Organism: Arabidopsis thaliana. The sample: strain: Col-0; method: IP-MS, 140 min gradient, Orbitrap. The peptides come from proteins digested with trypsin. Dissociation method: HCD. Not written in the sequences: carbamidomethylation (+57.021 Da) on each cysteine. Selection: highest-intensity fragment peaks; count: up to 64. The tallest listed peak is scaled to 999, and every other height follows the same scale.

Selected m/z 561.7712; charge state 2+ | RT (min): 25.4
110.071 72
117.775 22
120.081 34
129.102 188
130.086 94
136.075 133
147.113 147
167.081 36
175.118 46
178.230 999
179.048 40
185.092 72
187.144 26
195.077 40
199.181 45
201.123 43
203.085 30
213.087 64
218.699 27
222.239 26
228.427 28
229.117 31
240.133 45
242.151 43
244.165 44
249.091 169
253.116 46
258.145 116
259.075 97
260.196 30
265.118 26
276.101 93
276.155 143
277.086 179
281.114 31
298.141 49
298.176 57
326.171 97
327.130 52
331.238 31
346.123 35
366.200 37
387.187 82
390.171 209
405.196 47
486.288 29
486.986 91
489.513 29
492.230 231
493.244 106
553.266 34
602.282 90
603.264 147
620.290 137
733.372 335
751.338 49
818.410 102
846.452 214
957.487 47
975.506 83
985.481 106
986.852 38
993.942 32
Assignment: M[Oxidation]ELLQSEEK
Match confidence: very strong
Formula: C46H79N11O19S; Theoretical neutral mass: 1121.5274 Da; Mass error: +0.4 ppm; Backbone bonds with an ion: 8 of 8; From protein: Nucleolar complex-associated protein 3 (NOC3, F4IDJ0); Location: 799-807; Precursor neutral mass: 1121.528 Da; Residues whose order the peaks leave open: none
Ions assigned:
129.102 y1-H2O+
130.086 y1-NH3+
147.113 y1+
213.087 b2-CH4SO+
242.151 int LQ
249.091 a2+
258.145 y2-H2O+
259.075 b2-H2O+
276.155 y2+
277.086 b2+
326.171 b3-CH4SO+
346.123 int SEE
387.187 y3-H2O+
390.171 b3+
405.196 y3+
492.230 y4+
553.266 parent-NH3++
602.282 y5-H2O+
603.264 y5-NH3+
620.290 y5+
733.372 y6+
846.452 y7+
957.487 y8-H2O+
975.506 y8+